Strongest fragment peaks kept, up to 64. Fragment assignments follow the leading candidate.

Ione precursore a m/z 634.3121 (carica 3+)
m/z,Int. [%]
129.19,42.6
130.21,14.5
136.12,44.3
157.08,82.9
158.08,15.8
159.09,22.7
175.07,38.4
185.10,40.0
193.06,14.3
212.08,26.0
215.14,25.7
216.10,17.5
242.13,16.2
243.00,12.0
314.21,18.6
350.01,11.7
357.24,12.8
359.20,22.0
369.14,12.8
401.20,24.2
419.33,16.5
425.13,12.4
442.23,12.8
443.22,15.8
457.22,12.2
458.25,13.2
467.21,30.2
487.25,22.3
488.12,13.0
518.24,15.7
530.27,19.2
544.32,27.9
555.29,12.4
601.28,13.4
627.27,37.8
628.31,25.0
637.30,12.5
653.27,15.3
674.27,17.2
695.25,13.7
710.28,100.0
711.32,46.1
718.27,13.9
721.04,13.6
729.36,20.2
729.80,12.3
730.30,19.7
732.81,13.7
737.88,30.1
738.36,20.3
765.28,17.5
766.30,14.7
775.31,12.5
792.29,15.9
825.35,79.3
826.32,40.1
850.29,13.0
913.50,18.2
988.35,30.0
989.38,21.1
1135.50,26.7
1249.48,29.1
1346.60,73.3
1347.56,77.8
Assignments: 175.07 -> y1, 467.21 -> y3, 653.27 -> y4, 710.28 -> y5, 825.35 -> y6, 988.35 -> y7, 1135.50 -> y8, 1249.48 -> y9, 1346.60 -> y10, 674.27 -> y10++, 737.88 -> y11++, 185.10 -> b2, 314.21 -> b3, 555.29 -> b5, 913.50 -> b8, 457.22 -> b8++, 718.27 -> b12++, 157.08 -> a2 or y1-H2O, 136.12 -> Imm-Y, 159.09 -> Imm-W, 711.32 -> y5 13C, 826.32 -> y6 13C, 989.38 -> y7 13C, 1347.56 -> y10 13C
Best candidate: ALEIKPNFYDGWYER, 0.99
PTMs: none; Molecular formula: C90H125N21O25; Mass error: -0.6 ppm; Explained intensity: 56%; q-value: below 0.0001; Protein: Tetratricopeptide TPR_2 (Tery_2742, Q110Z8)

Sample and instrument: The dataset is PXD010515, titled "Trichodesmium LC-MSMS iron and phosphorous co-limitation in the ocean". The specimen is from Trichodesmium erythraeum IMS101. Recorded for this sample: strain: IMS101. Digest: trypsin. The data come from Orbitrap Fusion. Expect fragment mass errors of up to 0.5 m/z.